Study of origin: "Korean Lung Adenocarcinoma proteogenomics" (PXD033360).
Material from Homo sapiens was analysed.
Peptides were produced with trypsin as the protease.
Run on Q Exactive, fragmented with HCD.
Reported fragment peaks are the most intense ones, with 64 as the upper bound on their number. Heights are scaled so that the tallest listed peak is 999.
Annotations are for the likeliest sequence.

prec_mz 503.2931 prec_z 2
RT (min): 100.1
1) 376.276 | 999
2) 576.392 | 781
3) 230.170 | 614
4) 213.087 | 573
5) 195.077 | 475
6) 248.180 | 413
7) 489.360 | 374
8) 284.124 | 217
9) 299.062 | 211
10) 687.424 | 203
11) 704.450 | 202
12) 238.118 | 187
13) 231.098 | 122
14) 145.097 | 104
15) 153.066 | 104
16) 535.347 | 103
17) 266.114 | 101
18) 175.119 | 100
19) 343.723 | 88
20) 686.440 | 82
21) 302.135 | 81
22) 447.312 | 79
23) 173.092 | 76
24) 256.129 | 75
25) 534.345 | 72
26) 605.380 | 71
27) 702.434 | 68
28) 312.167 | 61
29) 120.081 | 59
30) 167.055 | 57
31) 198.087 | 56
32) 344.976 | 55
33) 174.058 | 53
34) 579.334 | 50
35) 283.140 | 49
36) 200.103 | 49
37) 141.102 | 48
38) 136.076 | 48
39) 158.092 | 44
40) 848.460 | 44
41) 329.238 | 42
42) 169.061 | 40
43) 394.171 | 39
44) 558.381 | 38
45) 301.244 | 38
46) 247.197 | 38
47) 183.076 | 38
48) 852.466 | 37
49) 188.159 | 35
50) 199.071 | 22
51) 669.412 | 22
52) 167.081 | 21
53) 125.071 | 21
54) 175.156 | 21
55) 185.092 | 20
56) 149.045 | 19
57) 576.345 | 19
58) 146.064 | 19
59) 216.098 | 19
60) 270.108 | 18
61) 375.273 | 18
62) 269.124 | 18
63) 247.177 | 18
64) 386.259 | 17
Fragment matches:
mz,ion
145.097,internal TA-CO
173.092,internal TA
198.087,internal QS-H2O
200.103,internal AQ
213.087,b2-H2O
216.098,internal QS
230.170,cleaved tag
231.098,b2
284.124,b3-H2O
302.135,b3
343.723,y4-H2O^2
376.276,y1
489.360,y2
558.381,y3-H2O
576.392,y3
686.440,y4-H2O
687.424,y4-NH3
704.450,y4
Candidates:
1. [Acetyl]-STAQSLK[TMT6plex] (99%)
Calculated monoisotopic mass: 1004.5705 Da
Mass error: +1.1 ppm
Matched intensity: 59%
Source protein: Acylphosphatase-2 (ACYP2, P14621)
Location: 2-8
Protein's organism: Homo sapiens
Observed mass: 1004.572 Da